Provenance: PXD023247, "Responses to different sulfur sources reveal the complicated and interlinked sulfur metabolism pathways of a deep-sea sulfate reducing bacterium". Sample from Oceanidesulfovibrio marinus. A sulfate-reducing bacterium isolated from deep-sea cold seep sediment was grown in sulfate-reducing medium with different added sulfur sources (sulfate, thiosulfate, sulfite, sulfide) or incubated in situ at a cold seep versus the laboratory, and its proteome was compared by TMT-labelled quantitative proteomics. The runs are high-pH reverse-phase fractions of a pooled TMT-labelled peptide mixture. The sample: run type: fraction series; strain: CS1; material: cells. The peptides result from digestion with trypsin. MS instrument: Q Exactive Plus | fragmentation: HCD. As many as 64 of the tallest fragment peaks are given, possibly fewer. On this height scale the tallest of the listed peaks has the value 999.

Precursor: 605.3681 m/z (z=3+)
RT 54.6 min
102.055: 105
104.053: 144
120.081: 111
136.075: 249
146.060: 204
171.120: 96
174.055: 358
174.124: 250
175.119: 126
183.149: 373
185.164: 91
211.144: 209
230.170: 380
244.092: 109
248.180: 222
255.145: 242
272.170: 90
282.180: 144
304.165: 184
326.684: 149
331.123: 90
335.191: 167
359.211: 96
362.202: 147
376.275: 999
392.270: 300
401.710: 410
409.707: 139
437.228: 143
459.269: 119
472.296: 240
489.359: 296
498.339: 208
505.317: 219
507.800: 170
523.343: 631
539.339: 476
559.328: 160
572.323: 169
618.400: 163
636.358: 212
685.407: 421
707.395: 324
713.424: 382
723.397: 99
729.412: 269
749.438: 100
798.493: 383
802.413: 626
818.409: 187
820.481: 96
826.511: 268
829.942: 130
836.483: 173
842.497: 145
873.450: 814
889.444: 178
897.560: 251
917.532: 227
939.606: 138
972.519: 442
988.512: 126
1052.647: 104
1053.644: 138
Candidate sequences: {"(tmt)-NVELIVPIAMEK(tmt)": 0.99}
Modifications: a TMT 6/10/11-plex tag on the N-terminus and a TMT 6/10/11-plex tag on K12; Molecular formula: C77[13C]8H146N16[15N]2O22S; Calculated monoisotopic mass: 1813.0789 Da; Precursor error: +2.0 ppm; Explained intensity: 27%; Bond coverage: 9 of 11; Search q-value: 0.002; Observed mass: 1813.082 Da; Termini: one end was not made by the enzyme; Residues whose order the peaks leave open: N1-E3
Peak assignments:
mz,ion
376.28,y1
505.32,y2
636.36,y3
707.40,y4
820.48,y5
917.53,y6
459.27,y6²⁺
572.32,b3
685.41,b4
798.49,b5
897.56,b6
282.18,PIA internal
102.06,Imm-E
104.05,Imm-M
230.17,whole tag